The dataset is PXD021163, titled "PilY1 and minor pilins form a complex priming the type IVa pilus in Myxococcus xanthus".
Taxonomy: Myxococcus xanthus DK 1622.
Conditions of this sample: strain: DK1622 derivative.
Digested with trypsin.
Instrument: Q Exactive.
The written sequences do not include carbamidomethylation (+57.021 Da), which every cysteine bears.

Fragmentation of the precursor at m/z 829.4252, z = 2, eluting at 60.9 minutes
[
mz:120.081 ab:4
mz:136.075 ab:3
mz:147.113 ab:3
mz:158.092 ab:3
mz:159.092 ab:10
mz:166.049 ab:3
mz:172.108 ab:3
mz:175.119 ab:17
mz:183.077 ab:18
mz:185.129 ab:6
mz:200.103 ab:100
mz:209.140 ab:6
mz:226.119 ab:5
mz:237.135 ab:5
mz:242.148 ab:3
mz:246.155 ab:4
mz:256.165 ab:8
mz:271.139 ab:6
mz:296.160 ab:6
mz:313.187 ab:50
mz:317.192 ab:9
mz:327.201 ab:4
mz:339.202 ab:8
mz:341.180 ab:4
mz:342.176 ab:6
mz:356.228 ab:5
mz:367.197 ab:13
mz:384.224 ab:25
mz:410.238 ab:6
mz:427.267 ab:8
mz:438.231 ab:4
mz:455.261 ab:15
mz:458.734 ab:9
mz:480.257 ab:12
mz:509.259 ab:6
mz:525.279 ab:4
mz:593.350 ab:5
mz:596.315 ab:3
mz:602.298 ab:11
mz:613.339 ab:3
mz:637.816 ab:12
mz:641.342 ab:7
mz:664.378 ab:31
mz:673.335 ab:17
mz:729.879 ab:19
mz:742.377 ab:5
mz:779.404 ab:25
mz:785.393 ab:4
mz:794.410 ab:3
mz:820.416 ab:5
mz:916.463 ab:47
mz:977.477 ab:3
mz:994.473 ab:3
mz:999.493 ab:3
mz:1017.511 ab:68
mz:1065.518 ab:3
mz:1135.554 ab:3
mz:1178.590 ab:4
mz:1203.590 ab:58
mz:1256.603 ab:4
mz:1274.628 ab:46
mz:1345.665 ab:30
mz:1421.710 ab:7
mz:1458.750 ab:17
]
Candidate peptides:
#1 AQLAAWTHDALYAAR - very high
Modified residues: none
Calculated monoisotopic mass: 1656.8372 Da
Matched intensity: 88%
Bonds covered: 13 of 14
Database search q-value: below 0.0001
Protein match: 6-phosphogluconate dehydrogenase, decarboxylating (gnd, Q1DDR1)
Taxon: Myxococcus xanthus
Precursor neutral mass: 1656.836 Da
Order not shown by the fragments: A1-Q2
Fragment annotation:
136.075: immonium Y
158.092: y1-17
159.092: immonium W
172.108: a2
175.119: y1
183.077: b2-17
185.129: internal LA
200.103: b2
242.148: internal QL
246.155: y2
256.165: internal LAA
296.160: b3-17
313.187: b3
317.192: y3
356.228: a4
367.197: b4-17
384.224: b4
427.267: a5
438.231: b5-17
455.261: b5
458.734: y8^2+
480.257: y4
509.259: y9^2+
602.298: y10^2+
637.816: y11^2+
641.342: b6
664.378: y6
673.335: y12^2+
729.879: y13^2+
779.404: y7
785.393: y14-17^2+
820.416: precursor-18^2+
916.463: y8
994.473: b9
999.493: y9-18
1017.511: y9
1065.518: b10
1178.590: b11
1203.590: y10
1274.628: y11
1345.665: y12
1458.750: y13